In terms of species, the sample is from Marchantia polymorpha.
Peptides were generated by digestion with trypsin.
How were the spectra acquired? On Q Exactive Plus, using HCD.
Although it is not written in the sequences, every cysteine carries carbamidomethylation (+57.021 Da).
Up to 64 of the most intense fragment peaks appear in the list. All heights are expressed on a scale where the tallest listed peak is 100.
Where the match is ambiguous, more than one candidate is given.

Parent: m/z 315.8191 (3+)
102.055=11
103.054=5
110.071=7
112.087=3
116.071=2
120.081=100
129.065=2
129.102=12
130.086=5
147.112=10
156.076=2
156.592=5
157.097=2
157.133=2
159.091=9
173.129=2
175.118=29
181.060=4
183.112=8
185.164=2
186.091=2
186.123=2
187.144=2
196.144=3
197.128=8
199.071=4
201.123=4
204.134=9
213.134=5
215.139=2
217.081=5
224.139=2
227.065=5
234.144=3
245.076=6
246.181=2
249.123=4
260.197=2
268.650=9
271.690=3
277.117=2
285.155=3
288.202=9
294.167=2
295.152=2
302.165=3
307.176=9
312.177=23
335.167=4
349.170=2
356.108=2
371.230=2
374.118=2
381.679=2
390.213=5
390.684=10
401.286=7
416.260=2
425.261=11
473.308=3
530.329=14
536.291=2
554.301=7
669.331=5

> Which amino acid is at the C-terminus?
Arginine, written R.

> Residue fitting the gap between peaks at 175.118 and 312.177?
The distance between the peaks is 137.059, which fits the residue mass of histidine (H), 137.059.

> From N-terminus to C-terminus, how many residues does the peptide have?
Its length is 7 residues.

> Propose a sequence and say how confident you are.
FEDEIHR [high, 99%]

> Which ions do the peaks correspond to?
175.118 -> y1 | 312.177 -> y2 | 156.592 -> y2²⁺ | 425.261 -> y3 | 213.134 -> y3²⁺ | 554.301 -> y4 | 669.331 -> y5 | 335.167 -> y5²⁺ | 277.117 -> b2 | 294.167 -> y2-H2O | 295.152 -> y2-NH3 | 536.291 -> y4-H2O | 268.650 -> y4-H2O²⁺ | 390.684 -> y6-H2O²⁺ | 249.123 -> a2 | 217.081 -> int ED-CO | 227.065 -> int ED-H2O | 245.076 -> int ED | 356.108 -> int EDE-H2O | 374.118 -> int EDE | 102.055 -> imm. E | 110.071 -> imm. H | 112.087 -> imm. R-NH3 | 120.081 -> imm. F

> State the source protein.
tRNA(Ile)-lysidine/2-thiocytidine synthase N-terminal domain-containing protein (AXG93_1593s1760, A0A176WM49), residues 33 to 39 (shared; other genes: 2).

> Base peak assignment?
You are looking at imm. F at m/z 120.081, which corresponds to the immonium ion of phenylalanine.

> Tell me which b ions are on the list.
b2.

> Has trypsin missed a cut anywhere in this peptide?
The peptide contains none.